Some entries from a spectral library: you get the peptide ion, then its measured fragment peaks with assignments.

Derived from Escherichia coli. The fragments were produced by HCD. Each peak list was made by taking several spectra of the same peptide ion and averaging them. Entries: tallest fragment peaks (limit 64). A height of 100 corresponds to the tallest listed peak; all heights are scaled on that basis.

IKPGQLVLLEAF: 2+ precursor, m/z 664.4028
  102.0555 ... 12 [imm(E)]
  104.0534 ... 9
  116.0712 ... 13
  120.0812 ... 50 [imm(F)]
  129.1026 ... 100
  133.0611 ... 26
  136.0759 ... 7
  155.0819 ... 6
  166.0866 ... 84 [y1]
  169.1341 ... 16
  183.1504 ... 6
  186.1242 ... 9
  197.1285 ... 6
  199.1811 ... 7
  201.0874 ... 7
  202.0830 ... 6
  211.1449 ... 6
  212.1032 ... 13
  213.0872 ... 14
  215.1395 ... 14
  217.1351 ... 11
  227.1024 ... 6
  227.1756 ... 8
  228.1348 ... 7
  229.1555 ... 12
  230.1140 ... 60
  233.1317 ... 6
  235.1439 ... 7
  237.1237 ... 39 [y2]
  242.1866 ... 14 [b2]
  243.1340 ... 12
  244.1297 ... 14
  261.1256 ... 7
  263.1397 ... 9
  283.1404 ... 18 [int. PGQ]
  314.1719 ... 6 [int. LEA]
  325.1895 ... 6
  337.2245 ... 21
  365.2199 ... 24
  374.2119 ... 6
  396.2243 ... 21 [int. PGQL]
  440.2132 ... 12
  441.2051 ... 6
  458.2253 ... 16
  459.2097 ... 9
  467.2989 ... 6
  495.2936 ... 26 [int. PGQLV]
  577.3003 ... 6
  581.3496 ... 6
  591.3523 ... 6
  608.3780 ... 25 [int. PGQLVL]
  609.3426 ... 12
  667.3434 ... 7
  696.3519 ... 14
  721.4621 ... 16
  736.4741 ... 13 [b7]
  849.5573 ... 21 [b8]
  850.5153 ... 15
  892.4727 ... 49
  921.5383 ... 7
  954.5986 ... 8
  962.6399 ... 9 [b9]
  978.6001 ... 7
  1091.6854 ... 10 [b10]
Est. probability: 99%

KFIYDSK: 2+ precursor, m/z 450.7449
  70.0660 ... 60
  72.0816 ... 12
  84.0453 ... 4
  84.0816 ... 100 [imm(K-NH3)]
  86.0972 ... 40 [imm(L/I)]
  87.0561 ... 5
  101.0716 ... 6
  101.1081 ... 8 [a1]
  102.0557 ... 4
  110.0720 ... 17
  115.0508 ... 5
  116.0710 ... 3
  120.0814 ... 6 [imm(F)]
  129.1027 ... 90 [y1-H2O]
  130.0869 ... 11 [y1-NH3]
  136.0761 ... 18 [imm(Y)]
  147.1133 ... 19 [y1]
  156.0773 ... 5
  158.0928 ... 3
  159.1133 ... 32
  173.1290 ... 9
  175.1195 ... 30
  183.1497 ... 4
  187.1084 ... 13
  197.1653 ... 3
  199.1084 ... 6
  199.1811 ... 4
  201.1240 ... 3
  216.1350 ... 7 [y2-H2O]
  217.1185 ... 10 [y2-NH3]
  225.0990 ... 3
  231.1497 ... 5
  233.1658 ... 6
  234.1455 ... 40 [y2]
  249.1602 ... 7
  251.1506 ... 3
  259.1445 ... 4 [b2-NH3]
  261.1603 ... 5
  276.1715 ... 3 [b2]
  277.1550 ... 4
  288.2034 ... 3
  296.1626 ... 6
  314.1712 ... 4
  321.1570 ... 5
  328.1887 ... 4
  334.1884 ... 4
  343.2358 ... 4
  349.1738 ... 7 [y3]
  357.7366 ... 5
  394.7226 ... 16
  412.7133 ... 4
  413.2156 ... 5
  414.7088 ... 6
  416.2312 ... 4
  416.2995 ... 3
  434.2424 ... 5
  442.2339 ... 4 [p-NH3++]
  512.2361 ... 9 [y4]
  527.3222 ... 4
  625.3203 ... 9 [y5]
  643.4269 ... 5
  667.3464 ... 4 [b5]
  714.4643 ... 12
  772.3861 ... 9 [y6]
Est. probability: 99%